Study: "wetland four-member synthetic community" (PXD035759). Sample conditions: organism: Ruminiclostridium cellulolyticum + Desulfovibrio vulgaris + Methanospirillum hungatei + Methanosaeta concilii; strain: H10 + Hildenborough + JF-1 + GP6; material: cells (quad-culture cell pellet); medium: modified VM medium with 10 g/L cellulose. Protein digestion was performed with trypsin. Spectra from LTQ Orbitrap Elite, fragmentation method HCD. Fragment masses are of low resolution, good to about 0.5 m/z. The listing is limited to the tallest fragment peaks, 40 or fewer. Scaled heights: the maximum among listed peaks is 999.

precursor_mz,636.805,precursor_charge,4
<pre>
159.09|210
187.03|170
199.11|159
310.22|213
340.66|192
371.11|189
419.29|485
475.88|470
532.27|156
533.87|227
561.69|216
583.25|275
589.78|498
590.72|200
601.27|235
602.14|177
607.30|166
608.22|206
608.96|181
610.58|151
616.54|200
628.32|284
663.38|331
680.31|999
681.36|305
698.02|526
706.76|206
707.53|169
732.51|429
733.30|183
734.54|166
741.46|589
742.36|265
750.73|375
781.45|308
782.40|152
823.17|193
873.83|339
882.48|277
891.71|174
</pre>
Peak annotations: 310.22 [y2+], 340.66 [y6++], 419.29 [b8++], 475.88 [b9++], 532.27 [b10++], 583.25 [y5+], 589.78 [b11++], 601.27 [b6+], 610.58 [y11++], 663.38 [b12++], 680.31 [y6+], 681.36 [y6+ isotope], 698.02 [b13-H2O++], 706.76 [b13++], 741.46 [y13++], 750.73 [b14++], 781.45 [y7+], 782.40 [y7+ isotope], 882.48 [y8+]
Putative peptide: RASGDNVHIIDFSSYTTPGTDYK (prob. 0.99)
Cleavages seen: 13 of 22
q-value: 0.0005
Source protein: Glucanase (Ccel_0732, B8I7V4)
Residues: 265-287
Species: Ruminiclostridium cellulolyticum
Termini: one end was not made by the enzyme
Residues the ladder does not order: R1-N6, V7-H8, G19-D21, Y22-K23